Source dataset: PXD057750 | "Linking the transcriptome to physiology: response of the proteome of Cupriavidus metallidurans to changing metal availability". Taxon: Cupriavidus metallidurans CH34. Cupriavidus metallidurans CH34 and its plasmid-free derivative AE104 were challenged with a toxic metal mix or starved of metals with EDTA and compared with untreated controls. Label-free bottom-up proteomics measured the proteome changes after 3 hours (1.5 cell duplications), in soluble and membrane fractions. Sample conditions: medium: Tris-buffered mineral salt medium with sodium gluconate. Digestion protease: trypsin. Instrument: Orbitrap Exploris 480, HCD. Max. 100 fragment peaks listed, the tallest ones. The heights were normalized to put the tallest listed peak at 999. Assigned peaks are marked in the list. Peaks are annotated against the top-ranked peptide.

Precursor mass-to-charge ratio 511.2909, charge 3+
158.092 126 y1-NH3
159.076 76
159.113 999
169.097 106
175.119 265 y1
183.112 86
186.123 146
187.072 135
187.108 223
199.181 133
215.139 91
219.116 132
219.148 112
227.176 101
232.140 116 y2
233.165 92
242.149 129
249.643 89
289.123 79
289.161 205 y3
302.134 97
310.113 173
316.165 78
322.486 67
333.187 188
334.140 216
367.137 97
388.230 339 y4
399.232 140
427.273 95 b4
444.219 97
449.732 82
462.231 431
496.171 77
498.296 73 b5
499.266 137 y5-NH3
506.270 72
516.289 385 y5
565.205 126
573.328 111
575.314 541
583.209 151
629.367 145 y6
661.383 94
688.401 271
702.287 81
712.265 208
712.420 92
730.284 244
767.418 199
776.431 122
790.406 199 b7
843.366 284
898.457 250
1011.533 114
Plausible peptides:
1) [Carbamidomethyl]-GLKAAYELLQVGGR 40%
2) GLK[Carbamidomethyl]AAYELLQVGGR 35%
3) none of these 25%
The site of the modification is ambiguous.